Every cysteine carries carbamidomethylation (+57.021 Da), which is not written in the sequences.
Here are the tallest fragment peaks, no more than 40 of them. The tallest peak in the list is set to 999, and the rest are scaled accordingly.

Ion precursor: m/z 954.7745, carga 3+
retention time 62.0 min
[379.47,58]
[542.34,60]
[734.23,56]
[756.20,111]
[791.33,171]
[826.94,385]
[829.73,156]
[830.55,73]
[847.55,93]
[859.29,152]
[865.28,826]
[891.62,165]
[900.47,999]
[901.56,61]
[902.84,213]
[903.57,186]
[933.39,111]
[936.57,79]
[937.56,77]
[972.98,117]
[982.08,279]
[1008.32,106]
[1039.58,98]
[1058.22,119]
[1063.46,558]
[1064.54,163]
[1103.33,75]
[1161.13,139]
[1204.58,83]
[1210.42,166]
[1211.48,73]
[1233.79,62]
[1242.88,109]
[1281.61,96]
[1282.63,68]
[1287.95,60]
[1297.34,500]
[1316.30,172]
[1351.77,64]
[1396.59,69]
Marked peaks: y(4) at 542.34, y(7) at 900.47, y(8) at 1063.46, y(9) at 1210.42, y(10) at 1281.61, y(11) at 1396.59, y(13)(2+) at 829.73, y(14)(2+) at 903.57, y(16)(2+) at 1008.32, y(21)(2+) at 1297.34, y(21)(3+) at 865.28, y(22)(3+) at 902.84, b(8) at 847.55, b(11) at 1204.58, b(12) at 1351.77, b(14)(2+) at 791.33, b(15)(2+) at 826.94, b(17)(2+) at 982.08, b(20)(2+) at 1161.13, b(21)(2+) at 1242.88, b(22)(2+) at 1316.30, b(16)-H2O(2+) at 891.62, b(17)-H2O(2+) at 972.98, b(21)-H2O(2+) at 1233.79, y(18)(3+) or y(12)(2+) at 756.20, b(18)(2+) or b(10)-H2O at 1039.58, y(7) isotope at 901.56, y(8) isotope at 1064.54, y(9) isotope at 1211.48, y(10) isotope at 1282.63
Candidate sequences:
* GVLPETHLPLFM[Oxidation]N[Deamidated]DAFYDQDYFGR (95%)
PTMs: oxidation on M12 and deamidation on N13
Formula: C132H184N30O40S
Share of listed intensity explained: 88%
Backbone bonds with an ion: 14 of 23
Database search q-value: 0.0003
Observed mass: 2861.302 Da
Order taken from the database: G1-V2, P4-L8, P9-L10, D18-D20, G23-R24

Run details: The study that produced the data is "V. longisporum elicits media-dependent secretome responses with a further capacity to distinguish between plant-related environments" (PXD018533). In terms of species, the sample is from Verticillium longisporum. Supernatant proteins precipitated with TCA/acetone, separated by 12% SDS-PAGE, lanes cut into ten slices, in-gel trypsin digestion; C18 PepMap nano-LC with LTQ Velos Pro MS/MS; Proteome Discoverer Sequest/Mascot search, spectral counting. The sample: strain: Vl43; material: culture supernatant (exoproteome); medium: simulated xylem medium; time: 4 days in test medium after 4 days pre-culture. Digestion of the proteins employed trypsin. Acquisition: CID on LTQ Orbitrap Velos. Fragments were measured at unit resolution, so match them within 0.5 m/z.